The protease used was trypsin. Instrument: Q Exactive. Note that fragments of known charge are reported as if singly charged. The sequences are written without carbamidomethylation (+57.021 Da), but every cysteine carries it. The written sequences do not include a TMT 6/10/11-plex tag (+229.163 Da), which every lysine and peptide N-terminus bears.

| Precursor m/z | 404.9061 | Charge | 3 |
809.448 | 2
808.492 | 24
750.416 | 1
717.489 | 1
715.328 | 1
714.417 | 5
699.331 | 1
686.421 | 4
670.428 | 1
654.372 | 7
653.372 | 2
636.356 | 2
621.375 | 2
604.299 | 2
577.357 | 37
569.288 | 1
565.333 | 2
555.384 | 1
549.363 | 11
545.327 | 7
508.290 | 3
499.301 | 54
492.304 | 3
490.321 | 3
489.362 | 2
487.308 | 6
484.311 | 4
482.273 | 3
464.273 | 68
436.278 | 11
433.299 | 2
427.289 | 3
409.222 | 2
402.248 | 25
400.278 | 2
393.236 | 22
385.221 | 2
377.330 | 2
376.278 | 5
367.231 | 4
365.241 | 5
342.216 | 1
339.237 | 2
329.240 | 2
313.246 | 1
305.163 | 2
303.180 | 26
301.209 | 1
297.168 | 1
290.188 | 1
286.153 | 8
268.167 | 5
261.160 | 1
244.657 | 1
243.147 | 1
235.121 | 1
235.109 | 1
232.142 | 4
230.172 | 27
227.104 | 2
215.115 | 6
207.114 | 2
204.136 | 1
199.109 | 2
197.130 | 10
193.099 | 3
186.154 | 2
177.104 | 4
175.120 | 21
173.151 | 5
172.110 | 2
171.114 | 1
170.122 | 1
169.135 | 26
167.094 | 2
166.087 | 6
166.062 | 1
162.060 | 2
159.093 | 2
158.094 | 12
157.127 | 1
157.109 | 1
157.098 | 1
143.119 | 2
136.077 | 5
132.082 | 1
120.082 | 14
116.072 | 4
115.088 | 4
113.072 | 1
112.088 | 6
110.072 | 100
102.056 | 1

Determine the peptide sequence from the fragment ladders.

Given a precursor m/z of 404.9061 and a charge of 3+, the neutral mass equals 1211.696 Da.

Stepping through the y ions from the C-terminus, beginning from water plus a proton (19.018):
y1 175.120: +156.102 = R
y2 232.142: +57.022 = G
y3 303.180: +71.038 = A
y4 402.248: +99.068 = V
y5 499.301: +97.053 = P
y6 636.356: +137.055 = H
Between the last y ion and the whole peptide (MH+): 576.35 = a gap, left open

b series, read from the N-terminus, beginning at a proton (1.007):
b1 393.236: +392.229 = Y with the terminal +229.16
b2 464.273: +71.037 = A
b3 577.357: +113.084 = L/I
b4 714.417: +137.060 = H

Answer: the peptide is YAIHPVAGR, with calculated mass 1211.698 Da. Note that the steps do not separate L from I.

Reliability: 99%
Peak annotations: 175.120 -> y1 +R, 232.142 -> y2 +G, 303.180 -> y3 +A, 402.248 -> y4 +V, 499.301 -> y5 +P, 636.356 -> y6 +H, 393.236 -> b1 +Y, 464.273 -> b2 +A, 577.357 -> b3 +I, 714.417 -> b4 +H, 157.109 -> y1-H2O, 158.094 -> y1-NH3, 215.115 -> y2-NH3, 286.153 -> y3-NH3, 385.221 -> y4-NH3, 482.273 -> y5-NH3, 365.241 -> a1, 436.278 -> a2, 549.363 -> a3, 686.421 -> a4, 143.119 -> internal VA-CO, 169.135 -> internal PV-CO, 171.114 -> internal VA, 197.130 -> internal PV, 235.121 -> internal HP, 268.167 -> internal PVA, 110.072 -> immonium H, 112.088 -> immonium R-NH3, 136.077 -> immonium Y, 230.172 -> tag ion